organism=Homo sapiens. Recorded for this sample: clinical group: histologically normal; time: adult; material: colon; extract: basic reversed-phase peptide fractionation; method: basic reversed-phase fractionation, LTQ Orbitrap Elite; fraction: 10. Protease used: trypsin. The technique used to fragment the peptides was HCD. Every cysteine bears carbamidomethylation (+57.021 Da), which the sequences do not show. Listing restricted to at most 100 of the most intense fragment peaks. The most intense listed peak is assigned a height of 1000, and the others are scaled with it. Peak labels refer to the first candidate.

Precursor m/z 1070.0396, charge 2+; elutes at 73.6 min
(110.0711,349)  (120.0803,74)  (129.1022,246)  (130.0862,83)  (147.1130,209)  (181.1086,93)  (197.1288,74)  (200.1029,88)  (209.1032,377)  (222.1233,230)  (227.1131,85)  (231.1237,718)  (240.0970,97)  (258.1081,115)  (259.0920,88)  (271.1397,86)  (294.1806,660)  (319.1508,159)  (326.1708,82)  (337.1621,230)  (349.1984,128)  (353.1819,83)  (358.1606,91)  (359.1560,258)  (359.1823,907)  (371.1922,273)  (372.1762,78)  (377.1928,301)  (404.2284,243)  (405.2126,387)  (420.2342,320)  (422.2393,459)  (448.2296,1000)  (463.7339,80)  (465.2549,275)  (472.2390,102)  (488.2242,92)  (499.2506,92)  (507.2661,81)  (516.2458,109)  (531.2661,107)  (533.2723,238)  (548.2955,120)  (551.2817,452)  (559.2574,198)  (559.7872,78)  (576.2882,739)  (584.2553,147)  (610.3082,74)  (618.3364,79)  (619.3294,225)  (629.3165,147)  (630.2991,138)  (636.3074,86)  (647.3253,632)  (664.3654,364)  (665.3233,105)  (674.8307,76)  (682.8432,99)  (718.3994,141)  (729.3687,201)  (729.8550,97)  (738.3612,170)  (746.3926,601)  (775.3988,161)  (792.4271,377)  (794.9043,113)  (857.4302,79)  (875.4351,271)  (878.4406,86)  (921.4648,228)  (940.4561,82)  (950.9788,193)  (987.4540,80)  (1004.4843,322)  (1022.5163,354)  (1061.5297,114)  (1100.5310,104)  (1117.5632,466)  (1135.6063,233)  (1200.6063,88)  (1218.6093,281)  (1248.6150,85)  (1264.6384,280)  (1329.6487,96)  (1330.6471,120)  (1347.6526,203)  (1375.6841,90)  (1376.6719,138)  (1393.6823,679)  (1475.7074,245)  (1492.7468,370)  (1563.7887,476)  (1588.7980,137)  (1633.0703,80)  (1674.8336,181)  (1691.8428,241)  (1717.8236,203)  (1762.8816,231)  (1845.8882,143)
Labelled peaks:
| m/z | ion |
|---|---|
| 147.11 | y1 +K |
| 294.18 | y2 +F |
| 422.24 | y3 +Q |
| 551.28 | y4 +E |
| 664.37 | y5 +L |
| 792.43 | y6 +Q |
| 921.46 | y7 +E |
| 1022.52 | y8 +T |
| 1135.61 | y9 +L |
| 1264.64 | y10 +E |
| 1393.68 | y11 +E |
| 1492.75 | y12 +V |
| 1563.79 | y13 +A |
| 1691.84 | y14 +Q |
| 1762.88 | y15 +A |
| 377.19 | b3 +(pyro)-QKH |
| 448.23 | b4 +A |
| 576.29 | b5 +Q |
| 647.33 | b6 +A |
| 746.39 | b7 +V |
| 875.44 | b8 +E |
| 1004.48 | b9 +E |
| 1117.56 | b10 +L |
| 1218.61 | b11 +T |
| 1347.65 | b12 +E |
| 1475.71 | b13 +Q |
| 738.36 | b13²⁺ |
| 1588.80 | b14 +L |
| 794.90 | b14²⁺ |
| 1717.82 | b15 +E |
| 1845.89 | b16 +Q |
| 129.10 | y1-H2O |
| 130.09 | y1-NH3 |
| 404.23 | y3-H2O |
| 405.21 | y3-NH3 |
| 533.27 | y4-H2O |
| 775.40 | y6-NH3 |
| 559.79 | y9-NH3²⁺ |
| 1375.68 | y11-H2O |
| 1674.83 | y14-NH3 |
| 222.12 | b2-H2O |
| 359.18 | b3-H2O |
| 559.26 | b5-NH3 |
| 629.32 | b6-H2O |
| 630.30 | b6-NH3 |
| 729.37 | b7-NH3 |
| 857.43 | b8-H2O |
| 987.45 | b9-NH3 |
| 1100.53 | b10-NH3 |
| 1200.61 | b11-H2O |
| 1329.65 | b12-H2O |
| 665.32 | b12-H2O²⁺ |
| 349.20 | a3 |
| 420.23 | a4 |
| 548.30 | a5 |
| 619.33 | a6 |
| 718.40 | a7 |
| 1061.53 | precursor-NH3²⁺ |
| 181.11 | int HA-CO |
| 200.10 | int AQ |
| 209.10 | int HA |
| 240.10 | int EQ-H2O |
| 258.11 | int EQ |
| 259.09 | int EE |
| 271.14 | int AQA |
| 337.16 | int HAQ |
| 353.18 | int EQL-H2O |
| 358.16 | int VEE |
| 359.16 | int TEQ |
| 371.19 | int EQL |
| 372.18 | int EEL |
| 465.25 | int KHAQ |
| 472.24 | int LTEQ |
| 499.25 | int QLEQ |
| 110.07 | imm(H) |
| 120.08 | imm(F) |
| 1330.65 | b12-H2O isotope |
Interpretation: (pyro)-QKHAQAVEELTEQLEQFK
P(correct): 0.99
Other candidates: none in contention
Modified residues: cyclisation to pyroglutamate on the N-terminus
Calculated monoisotopic mass: 2138.0644 Da
Precursor error: +0.1 ppm
Share of listed intensity explained: 87%
Backbone bonds with an ion: 15 of 17
Organism: Homo sapiens
Order taken from the database: Q1-H3